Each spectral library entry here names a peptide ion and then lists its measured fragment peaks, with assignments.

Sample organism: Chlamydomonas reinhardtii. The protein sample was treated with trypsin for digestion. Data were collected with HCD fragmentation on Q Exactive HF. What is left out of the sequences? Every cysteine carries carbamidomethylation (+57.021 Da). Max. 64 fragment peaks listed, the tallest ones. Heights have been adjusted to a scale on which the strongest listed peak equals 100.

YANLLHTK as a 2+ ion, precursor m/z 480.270
101.071 14
104.053 11
110.072 23 imm(H)
120.081 15
129.066 4
129.102 7 y1-H2O
136.076 100 imm(Y)
147.113 6 y1
158.092 6
170.092 10
171.076 5
173.129 37
175.119 30
180.076 4
185.092 6
198.087 18
201.087 5
201.123 11
207.113 38 a2
209.139 5
213.087 7
216.098 7
226.118 4
229.129 5
235.108 11 b2
237.135 6
239.114 7
246.156 6
248.160 5 y2
251.150 9
266.149 6
269.124 7
284.160 4
294.145 7
297.120 15
311.171 5
312.154 10
345.224 5
349.150 5 b3
352.160 5
367.210 8 y3-H2O
383.198 6
385.220 12 y3
400.230 23
432.257 26
471.754 22 precursor-NH3^2
494.234 6
498.301 6 y4
514.316 5
543.286 5
561.298 29
607.318 7
632.336 32
645.352 6
646.343 5
648.313 13
701.365 5
708.392 4
725.427 10 y6
745.420 21
747.382 5
760.415 4
796.473 8 y7
832.452 8
Probability: 99%

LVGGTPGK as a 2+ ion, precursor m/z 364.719
110.072 76
115.087 11
120.081 5
129.102 55 y1-H2O
130.086 35 y1-NH3
136.076 7
143.081 11
143.118 8
147.113 38 y1
155.082 6 int PG
169.097 3
173.092 3
175.119 10
185.165 99 a2
186.123 6 y2-H2O
197.164 3
200.139 5
201.123 3
204.134 13 y2
209.103 3
212.118 4
213.160 18 b2
214.118 4 int VGG
218.150 12
228.135 5
243.134 3
248.161 7
257.140 19
262.119 5
283.176 7 y3-H2O
285.134 17
295.151 7
301.187 100 y3
323.144 4
338.685 5
347.208 4
352.684 7
357.723 5
361.177 3
361.243 3
384.223 4 y4-H2O
395.226 3
399.174 10
402.233 3 y4
409.704 4
431.226 8
443.236 3
445.222 7
445.277 4
446.277 5
459.254 3 y5
484.266 10
498.266 15 y6-H2O
512.261 11
516.277 59 y6
539.302 6
567.297 4
583.298 3
588.344 6
592.344 6
597.330 3 y7-H2O
603.374 5
615.346 14 y7
652.386 7
Probability: 99%

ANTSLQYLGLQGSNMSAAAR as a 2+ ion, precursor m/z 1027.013
101.072 8 imm(Q)
103.039 8
104.053 6 imm(M)
109.029 10
120.081 8
127.039 19
129.102 21
131.070 17
136.076 12 imm(Y)
141.065 13
145.050 35
147.102 100
147.112 11
149.081 10
153.054 10
163.060 18
166.522 7
171.101 15
175.119 27 y1
183.066 19
186.087 15 b2
201.076 17
203.127 11
204.088 9
216.098 12 int NT
216.623 7
219.087 23
246.157 11 y2
255.122 18
275.945 7
287.135 16 b3
291.144 25
317.191 9 y3
325.113 13
329.157 10
338.144 9
347.170 20
350.427 8
356.159 17 b4-H2O
383.190 16
388.233 10 y4
469.241 12 b5-H2O
475.263 14 y5
655.330 10
685.199 10
761.353 11 b7-NH3
764.207 8
778.368 10 b7
864.400 44 y9
881.457 10
970.994 12
992.450 38 y10
1077.107 10
1105.533 19 y11
1162.566 99 y12
1171.578 11
1275.643 41 y13
1438.710 42 y14
1439.693 28
1566.751 27 y15
Probability: 99%

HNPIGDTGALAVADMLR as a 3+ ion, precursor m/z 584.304
104.053 9 imm(M)
110.072 38 imm(H)
120.081 15
129.102 5
143.118 19 int IG-CO
147.101 6
157.134 15 int AL-CO
158.092 5 y1-NH3
171.113 17 int IG
175.119 38 y1
183.149 66 int PI-CO
185.129 13 int AL
199.180 6
204.135 9
207.088 7
211.144 64 int PI
217.629 6
227.175 5
228.134 5
252.109 35 b2
256.093 9
256.632 7
271.176 12 y2-NH3
286.139 8 int IGD
288.203 7 y2
299.172 8
303.202 5
309.120 6
318.111 5 int ADM
324.228 25
359.170 26 b7-H2O^2
380.138 11
383.189 8
387.680 33 b8-H2O^2
396.686 9 b8^2
419.243 54 y3
432.204 18 b9^2
434.246 9
462.245 16 b4
488.746 6 b10^2
512.256 7
519.262 5 b5
534.271 38 y4
562.302 7
605.308 91 y5
611.219 5
612.302 10
634.294 10 b6
661.366 8
704.376 92 y6
717.328 5 b7-H2O
732.405 14
774.350 7 b8-H2O
775.415 77 y7
792.364 41 b8
835.406 9 a9
845.362 5
845.486 11
846.372 6 b9-NH3
863.400 100 b9
888.500 15 y8
958.580 18
976.478 9 b10
1047.519 8 b11
Probability: 99%

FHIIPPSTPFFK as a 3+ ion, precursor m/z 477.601
110.072 12 imm(H)
113.060 6
120.081 21 imm(F)
129.091 8
129.102 18 y1-H2O
131.070 35
147.102 100
147.113 12 y1
149.081 19
175.119 20
176.051 7
185.165 10
197.129 16
199.181 19
203.128 8
213.160 8
215.139 66
217.133 14
225.124 13
227.176 12
239.096 14
240.095 8
241.091 8
242.157 8
243.134 36
245.128 19
268.107 7
274.187 8
285.136 57 b2
285.617 10
294.181 27 y2
297.100 7
301.060 7
310.212 10
313.631 10
314.130 12
338.208 18
356.217 7
371.120 7
387.271 40
395.683 9
396.182 14
398.219 71 b3
441.252 7 y3
483.308 7 a4
486.340 62
511.303 34 b4
538.303 31 y4
588.245 7
589.236 11
599.424 78
644.265 10
645.263 11
673.333 7
712.508 40
726.378 7 y6
734.333 8
735.327 8
736.353 7
791.400 8
807.368 14
808.371 64
809.369 70
823.434 7 y7
Probability: 99%

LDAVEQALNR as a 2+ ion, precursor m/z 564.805
100.054 2
102.055 2 imm(E)
112.087 2 imm(R-NH3)
116.071 1
143.118 23 int AV-CO
147.076 1
157.133 4
158.093 3 y1-NH3
159.076 3 int DA-CO
171.113 12 int AV
173.092 3
175.119 16 y1
183.113 14
187.072 6 int DA
200.103 2 int QA
201.087 4
201.123 27 a2
228.134 2 int LN
229.118 100 b2
240.097 3 int EQ-H2O
240.134 2
254.150 3
255.109 2
258.108 5 int EQ
258.144 2
268.130 2
272.135 6 y2-NH3
272.161 3 a3
282.143 2 b3-H2O
286.140 5 int DAV
289.162 12 y2
300.155 66 b3
300.191 2
311.133 5 int EQA-H2O
314.170 3
329.146 3 int EQA
340.150 2
353.218 14
357.179 2 y6-NH3^2
358.157 2
371.230 9 a4
385.218 2 y3-NH3
399.223 3 b4
402.245 13 y3
415.180 2 int DAVE
428.216 2 int AVEQ
456.256 2 y4-NH3
473.284 24 y4
583.330 3
584.316 7 y5-NH3
601.341 37 y5
695.348 2
702.378 3
712.371 9 y6-H2O
713.365 7
714.359 2
730.384 90 y6
812.427 3 y7-NH3
829.305 2
829.452 29 y7
900.319 2
900.489 33 y8
998.492 2 y9-NH3
1015.518 21 y9
Probability: 99%